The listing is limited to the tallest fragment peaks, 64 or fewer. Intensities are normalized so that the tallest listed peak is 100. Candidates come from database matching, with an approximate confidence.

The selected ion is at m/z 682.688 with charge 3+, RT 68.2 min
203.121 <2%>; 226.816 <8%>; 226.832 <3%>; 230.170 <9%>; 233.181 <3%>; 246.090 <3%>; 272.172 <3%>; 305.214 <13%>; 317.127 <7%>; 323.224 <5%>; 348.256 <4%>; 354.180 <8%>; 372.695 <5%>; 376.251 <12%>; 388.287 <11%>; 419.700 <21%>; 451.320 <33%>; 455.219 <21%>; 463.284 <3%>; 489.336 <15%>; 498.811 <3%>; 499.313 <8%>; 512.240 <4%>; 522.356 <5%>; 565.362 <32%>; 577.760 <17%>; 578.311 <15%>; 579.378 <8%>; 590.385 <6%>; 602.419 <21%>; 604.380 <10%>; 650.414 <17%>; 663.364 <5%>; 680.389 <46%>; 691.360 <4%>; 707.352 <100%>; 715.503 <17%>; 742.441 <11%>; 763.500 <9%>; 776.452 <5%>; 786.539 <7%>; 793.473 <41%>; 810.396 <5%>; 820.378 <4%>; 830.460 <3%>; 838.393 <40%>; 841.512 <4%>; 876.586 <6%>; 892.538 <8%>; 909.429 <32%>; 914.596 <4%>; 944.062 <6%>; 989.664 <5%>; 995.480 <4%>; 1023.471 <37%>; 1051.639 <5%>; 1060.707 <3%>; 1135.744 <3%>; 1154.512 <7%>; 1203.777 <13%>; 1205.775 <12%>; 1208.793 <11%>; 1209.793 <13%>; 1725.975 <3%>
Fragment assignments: 246.09 -> internal NM; 305.21 -> tag ion; 317.13 -> internal MAN; 451.32 -> y1; 463.28 -> b2; 565.36 -> y2; 578.31 -> b3; 663.36 -> y3-NH3; 680.39 -> y3; 707.35 -> b4; 776.45 -> y4-NH3; 793.47 -> y4; 810.40 -> a5; 820.38 -> b5-H2O; 838.39 -> b5; 892.54 -> y5; 909.43 -> b6; 995.48 -> a7; 1023.47 -> b7; 1154.51 -> b8
Peptide matches: {"[TMTpro]-GTDEMANMVIDNK[TMTpro]": "near certain"}
Elemental formula: C73[13C]14H146N18[15N]4O29S2 | Matched intensity: 54% | Protein: NADH-quinone oxidoreductase subunit C/D (nuoC, Q6MIR5) | Stretches of unproven order: G1-T2
Probable second peptide in the scan: [TMTpro]-ALLIAQK[TMTpro] (2+), giving 489.34 -> b2; 579.38 -> y2; 602.42 -> b3; 650.41 -> y3; 715.50 -> b4; 763.50 -> y4; 786.54 -> b5; 876.59 -> y5; 914.60 -> b6; 989.66 -> y6

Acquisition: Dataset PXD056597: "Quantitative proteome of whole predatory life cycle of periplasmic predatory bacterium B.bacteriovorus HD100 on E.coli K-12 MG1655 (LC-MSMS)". organism=Bdellovibrio bacteriovorus HD100. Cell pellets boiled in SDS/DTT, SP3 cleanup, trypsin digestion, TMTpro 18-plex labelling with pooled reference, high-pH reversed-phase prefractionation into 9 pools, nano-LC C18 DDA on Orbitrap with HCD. Sample details: strain: HD100 and K-12 MG1655; material: cell pellet; genotype: wild type; medium: Ca/HEPES buffer. The sample was digested using trypsin. MS/MS acquired on Orbitrap Fusion Lumos.